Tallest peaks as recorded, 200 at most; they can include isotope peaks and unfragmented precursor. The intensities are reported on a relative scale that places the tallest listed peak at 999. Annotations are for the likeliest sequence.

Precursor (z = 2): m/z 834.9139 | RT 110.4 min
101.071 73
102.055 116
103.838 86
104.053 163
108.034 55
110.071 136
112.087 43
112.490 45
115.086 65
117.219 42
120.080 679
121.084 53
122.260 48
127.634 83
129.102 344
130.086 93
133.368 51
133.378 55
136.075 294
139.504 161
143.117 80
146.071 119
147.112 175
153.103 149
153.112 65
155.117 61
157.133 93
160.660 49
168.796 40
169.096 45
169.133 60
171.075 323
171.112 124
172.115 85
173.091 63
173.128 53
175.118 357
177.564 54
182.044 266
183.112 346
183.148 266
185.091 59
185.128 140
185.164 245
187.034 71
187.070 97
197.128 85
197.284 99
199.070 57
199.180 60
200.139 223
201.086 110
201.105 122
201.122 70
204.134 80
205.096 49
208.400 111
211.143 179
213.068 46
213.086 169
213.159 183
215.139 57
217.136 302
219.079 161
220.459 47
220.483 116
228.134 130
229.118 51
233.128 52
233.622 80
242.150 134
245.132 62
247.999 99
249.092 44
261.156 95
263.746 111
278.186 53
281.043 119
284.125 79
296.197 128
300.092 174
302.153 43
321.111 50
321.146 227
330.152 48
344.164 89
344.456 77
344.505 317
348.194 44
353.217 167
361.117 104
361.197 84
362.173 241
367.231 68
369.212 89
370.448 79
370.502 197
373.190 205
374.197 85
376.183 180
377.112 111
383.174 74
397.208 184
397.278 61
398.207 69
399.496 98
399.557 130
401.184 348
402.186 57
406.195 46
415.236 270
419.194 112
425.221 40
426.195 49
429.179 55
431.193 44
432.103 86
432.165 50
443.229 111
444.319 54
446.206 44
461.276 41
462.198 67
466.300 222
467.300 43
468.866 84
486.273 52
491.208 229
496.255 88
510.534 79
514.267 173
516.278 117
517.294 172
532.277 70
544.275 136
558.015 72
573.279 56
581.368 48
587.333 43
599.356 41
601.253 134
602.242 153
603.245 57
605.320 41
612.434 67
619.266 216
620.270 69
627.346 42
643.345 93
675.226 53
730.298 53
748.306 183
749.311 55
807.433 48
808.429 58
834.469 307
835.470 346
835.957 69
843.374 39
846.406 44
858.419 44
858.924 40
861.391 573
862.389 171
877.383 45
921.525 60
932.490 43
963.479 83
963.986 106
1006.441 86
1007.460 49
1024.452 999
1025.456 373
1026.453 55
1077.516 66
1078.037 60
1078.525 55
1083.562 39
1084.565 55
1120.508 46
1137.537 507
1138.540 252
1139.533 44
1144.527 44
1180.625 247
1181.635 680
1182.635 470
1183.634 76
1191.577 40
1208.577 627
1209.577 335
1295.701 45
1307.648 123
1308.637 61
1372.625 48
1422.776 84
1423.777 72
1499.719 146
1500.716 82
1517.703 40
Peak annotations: y1 = 147.112, y2 = 204.134, y3 = 261.156, y4 = 376.183, y5 = 491.208, y6 = 619.266, y7 = 748.306, y8 = 861.391, y9 = 1024.452, y10 = 1137.537, y11 = 1208.577, y12 = 1307.648, b2 = 249.092, b3 = 362.173, b5 = 532.277, b7 = 808.429, y1-18 = 129.102, y1-17 = 130.086, y6-18 = 601.253, y6-17 = 602.242, y7-18 = 730.298, y8-18 = 843.374, y9-18 = 1006.441, y10-17 = 1120.508, b3-18 = 344.164, b4-18 = 443.229, b5-18 = 514.267, b6-18 = 627.346, int IVAL = 397.278, int YLE = 406.195, int C(diox)IVA = 419.194, int ALYL = 461.276, immonium Q = 101.071, immonium E = 102.055, immonium Y = 136.075, y6-17 isotope = 603.245, y6 isotope = 620.270, y7 isotope = 749.311, y8 isotope = 862.389, y9 isotope = 1025.456, y9 2nd isotope = 1026.453, y10 isotope = 1138.540, y11 isotope = 1209.577
Match: IC(diox)IVALYLEQDDGGK
ID confidence: high
Formula: C72H117N17O26S | Mass error: +3.4 ppm | Intensity explained: 31% | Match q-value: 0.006 | From protein: CDP-diacylglycerol--serine O-phosphatidyltransferase PssA (pssA, P23830) | Residues: 51-65 | Neutral mass: 1667.813 Da

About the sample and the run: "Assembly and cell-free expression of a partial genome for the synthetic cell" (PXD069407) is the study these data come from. Experimental condition: material: cell-free expression reaction (PURE system); time: 16 h at 37 °C; extract: tryptic digest. The proteins underwent trypsin digestion. The instrument in this experiment was Q Exactive.